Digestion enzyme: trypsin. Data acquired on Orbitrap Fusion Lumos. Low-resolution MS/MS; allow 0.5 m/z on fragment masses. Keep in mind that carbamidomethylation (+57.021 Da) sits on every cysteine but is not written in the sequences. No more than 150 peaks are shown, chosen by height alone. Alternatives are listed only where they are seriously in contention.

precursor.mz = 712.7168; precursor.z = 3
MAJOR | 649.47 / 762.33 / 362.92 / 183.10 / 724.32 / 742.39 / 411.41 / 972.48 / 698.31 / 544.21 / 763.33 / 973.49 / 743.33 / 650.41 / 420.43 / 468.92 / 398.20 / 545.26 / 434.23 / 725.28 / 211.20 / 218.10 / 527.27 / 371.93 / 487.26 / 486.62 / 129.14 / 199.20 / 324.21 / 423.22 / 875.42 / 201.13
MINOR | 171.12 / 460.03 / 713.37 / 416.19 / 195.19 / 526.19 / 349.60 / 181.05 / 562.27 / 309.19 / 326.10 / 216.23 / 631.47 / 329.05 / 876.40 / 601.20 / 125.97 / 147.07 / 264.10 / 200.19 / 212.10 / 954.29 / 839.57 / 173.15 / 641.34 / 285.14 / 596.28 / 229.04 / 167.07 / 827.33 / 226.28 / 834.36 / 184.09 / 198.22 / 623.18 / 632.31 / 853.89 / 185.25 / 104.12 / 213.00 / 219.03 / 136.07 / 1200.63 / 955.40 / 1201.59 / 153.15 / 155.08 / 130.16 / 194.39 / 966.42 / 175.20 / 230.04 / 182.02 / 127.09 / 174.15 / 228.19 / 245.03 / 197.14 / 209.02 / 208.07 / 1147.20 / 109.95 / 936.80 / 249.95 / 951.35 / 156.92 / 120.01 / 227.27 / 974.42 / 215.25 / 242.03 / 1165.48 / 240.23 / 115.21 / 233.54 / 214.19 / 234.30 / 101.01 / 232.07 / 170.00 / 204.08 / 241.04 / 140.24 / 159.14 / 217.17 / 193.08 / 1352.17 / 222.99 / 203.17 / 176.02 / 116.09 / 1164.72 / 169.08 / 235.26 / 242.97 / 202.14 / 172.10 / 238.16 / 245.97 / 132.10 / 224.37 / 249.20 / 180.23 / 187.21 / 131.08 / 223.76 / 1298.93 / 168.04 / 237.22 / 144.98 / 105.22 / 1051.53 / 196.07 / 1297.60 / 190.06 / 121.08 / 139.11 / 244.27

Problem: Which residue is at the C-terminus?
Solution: K, that is, lysine.

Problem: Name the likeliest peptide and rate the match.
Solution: KSLSQPTPPPMPILSQSEAK
Chance of being right: 99%
Alternatives: nothing close

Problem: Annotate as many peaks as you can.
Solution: y12 2+ = 649.47 | y7 = 762.33 | b7-H2O = 724.32 | b7 = 742.39 | y9 = 972.48 | y13 2+ = 698.31 | b5 = 544.21 | y7 isotope = 763.33 | b8 2+ = 420.43 | b9 2+ = 468.92 | b4-H2O = 398.20 | y4 = 434.23 | b7-H2O isotope = 725.28 | y2 = 218.10 | b5-NH3 = 527.27 | b7 2+ = 371.93 | y1-H2O = 129.14 | y8 = 875.42 | y2-NH3 = 201.13 | b4 = 416.19 | b5-H2O = 526.19 | y5 = 562.27 | b2 = 216.23 | b12 2+ = 631.47 | b3 or y3-H2O = 329.05 | y8 isotope = 876.40 | y11 2+ = 601.20 | y1 = 147.07 | b6 = 641.34 | imm. M = 104.12 | y11 = 1200.63

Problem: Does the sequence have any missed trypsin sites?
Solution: Yes, 1; the enzyme did not cut after K1.

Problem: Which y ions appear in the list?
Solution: y1, y2, y4, y5, y7, y8, y9, y11, y12 and y13.